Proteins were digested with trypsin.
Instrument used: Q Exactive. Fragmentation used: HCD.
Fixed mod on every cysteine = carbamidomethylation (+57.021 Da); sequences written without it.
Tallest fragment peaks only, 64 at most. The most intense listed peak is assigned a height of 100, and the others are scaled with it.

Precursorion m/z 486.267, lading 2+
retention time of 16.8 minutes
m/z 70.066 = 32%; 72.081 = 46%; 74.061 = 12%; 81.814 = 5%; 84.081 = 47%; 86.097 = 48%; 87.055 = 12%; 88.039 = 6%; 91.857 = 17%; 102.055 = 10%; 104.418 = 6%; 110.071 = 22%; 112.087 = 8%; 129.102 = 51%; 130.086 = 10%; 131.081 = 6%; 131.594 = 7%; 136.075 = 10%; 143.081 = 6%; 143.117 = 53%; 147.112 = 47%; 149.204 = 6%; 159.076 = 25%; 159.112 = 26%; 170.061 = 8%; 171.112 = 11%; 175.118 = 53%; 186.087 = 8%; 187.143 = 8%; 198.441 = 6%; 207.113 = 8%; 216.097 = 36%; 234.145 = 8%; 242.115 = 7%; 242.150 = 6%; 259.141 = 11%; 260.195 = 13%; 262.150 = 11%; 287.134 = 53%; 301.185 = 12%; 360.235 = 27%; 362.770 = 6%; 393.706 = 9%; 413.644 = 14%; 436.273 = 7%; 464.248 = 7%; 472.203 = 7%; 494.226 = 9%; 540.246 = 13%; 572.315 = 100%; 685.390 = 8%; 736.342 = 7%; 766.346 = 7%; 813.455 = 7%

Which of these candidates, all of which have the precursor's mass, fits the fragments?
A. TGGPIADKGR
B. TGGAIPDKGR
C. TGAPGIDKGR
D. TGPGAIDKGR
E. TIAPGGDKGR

TGGAIPDKGR, choice B. Counting the matched b and y ions gives 5 for A, 8 for B, 4 for C, 4 for D and 2 for E.

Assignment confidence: 99%
Ion assignments:
m/z 175.118: y1
m/z 360.235: y3
m/z 572.315: y5
m/z 685.390: y6
m/z 813.455: y8
m/z 159.076: b2
m/z 216.097: b3
m/z 287.134: b4
m/z 74.061: a1
m/z 131.081: a2
m/z 259.141: a4
m/z 186.087: internal GGA
m/z 242.150: internal GAI
m/z 70.066: imm. P
m/z 84.081: imm. K-NH3
m/z 86.097: imm. L/I
m/z 88.039: imm. D
m/z 112.087: imm. R-NH3